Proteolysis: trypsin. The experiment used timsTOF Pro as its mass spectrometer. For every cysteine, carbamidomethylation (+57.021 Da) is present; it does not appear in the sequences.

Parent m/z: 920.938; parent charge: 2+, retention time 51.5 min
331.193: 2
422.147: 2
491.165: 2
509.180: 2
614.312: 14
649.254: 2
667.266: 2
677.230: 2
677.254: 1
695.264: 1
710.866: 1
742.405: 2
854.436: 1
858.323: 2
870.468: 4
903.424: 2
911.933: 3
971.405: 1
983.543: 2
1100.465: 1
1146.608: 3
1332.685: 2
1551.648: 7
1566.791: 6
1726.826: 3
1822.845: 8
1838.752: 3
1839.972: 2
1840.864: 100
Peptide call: NCFSWYLQKPGESPK, 99%
Modified residues: only the fixed ones
Intensity explained: 84%
Backbone bonds with an ion: 10 of 14
Residues the ladder does not order: P10-E12, S13-K15
Fragment ions: 1840.864 [precursor] | 614.312 [y6] | 1566.791 [y13] | 870.468 [y8] | 1146.608 [y10] | 911.933 [precursor-H2O²⁺] | 1726.826 [y14] | 509.180 [b4] | 983.543 [y9] | 422.147 [b3] | 667.266 [a5] | 331.193 [y3] | 742.405 [y7] | 858.323 [b6] | 1332.685 [y11] | 491.165 [b4-H2O] | 677.254 [b5-H2O] | 971.405 [b7] | 695.264 [b5]